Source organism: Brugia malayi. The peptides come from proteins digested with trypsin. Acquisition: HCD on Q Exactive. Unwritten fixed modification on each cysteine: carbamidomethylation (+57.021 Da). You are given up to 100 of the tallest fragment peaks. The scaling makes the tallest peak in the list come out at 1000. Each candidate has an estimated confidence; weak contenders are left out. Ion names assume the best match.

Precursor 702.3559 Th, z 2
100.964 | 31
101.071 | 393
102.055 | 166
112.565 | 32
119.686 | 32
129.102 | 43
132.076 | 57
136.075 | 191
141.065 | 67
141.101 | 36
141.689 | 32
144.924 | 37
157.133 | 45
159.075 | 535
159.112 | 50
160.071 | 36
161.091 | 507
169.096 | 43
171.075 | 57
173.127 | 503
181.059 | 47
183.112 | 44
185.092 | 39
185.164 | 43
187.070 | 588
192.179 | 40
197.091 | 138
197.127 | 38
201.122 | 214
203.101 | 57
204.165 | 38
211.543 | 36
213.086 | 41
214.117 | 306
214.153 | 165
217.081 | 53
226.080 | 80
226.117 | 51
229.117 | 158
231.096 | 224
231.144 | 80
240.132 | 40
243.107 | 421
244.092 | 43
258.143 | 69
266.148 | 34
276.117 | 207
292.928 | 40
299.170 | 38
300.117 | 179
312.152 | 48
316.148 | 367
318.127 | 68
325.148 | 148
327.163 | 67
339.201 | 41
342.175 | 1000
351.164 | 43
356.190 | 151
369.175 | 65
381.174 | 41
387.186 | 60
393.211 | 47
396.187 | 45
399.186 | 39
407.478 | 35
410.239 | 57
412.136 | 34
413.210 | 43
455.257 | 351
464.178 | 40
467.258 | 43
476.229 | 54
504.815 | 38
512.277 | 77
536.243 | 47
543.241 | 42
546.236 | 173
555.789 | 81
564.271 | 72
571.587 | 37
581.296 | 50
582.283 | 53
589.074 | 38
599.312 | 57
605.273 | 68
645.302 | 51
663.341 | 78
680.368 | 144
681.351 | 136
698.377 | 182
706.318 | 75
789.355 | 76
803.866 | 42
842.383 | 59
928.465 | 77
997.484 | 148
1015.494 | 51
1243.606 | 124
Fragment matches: 161.091 is y2 | 276.117 is y3 | 476.229 is y5 | 605.273 is y6 | 706.318 is y7 | 214.117 is b2 | 342.175 is b3 | 455.257 is b4 | 512.277 is b5 | 599.312 is b6 | 698.377 is b7 | 928.465 is b9 | 1015.494 is b10 | 1243.606 is b12 | 197.091 is b2-NH3 | 325.148 is b3-NH3 | 581.296 is b6-H2O | 582.283 is b6-NH3 | 680.368 is b7-H2O | 681.351 is b7-NH3 | 997.484 is b10-H2O | 240.132 is internal-IGS-H2O | 258.143 is internal-IGS | 299.170 is internal-QIG | 300.117 is internal-TES-H2O | 316.148 is internal-SID | 318.127 is internal-TES | 356.190 is internal-NQI | 387.186 is internal-SIDA | 413.210 is internal-NQIG | 101.071 is immonium Q | 102.055 is immonium E
Candidate peptides:
* VNQIGSVTESIDAA	confident
Molecular formula: C58H98N16O24; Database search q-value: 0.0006; Cleavage: one end was not made by the enzyme; Order not fixed by the main ion series: V1-N2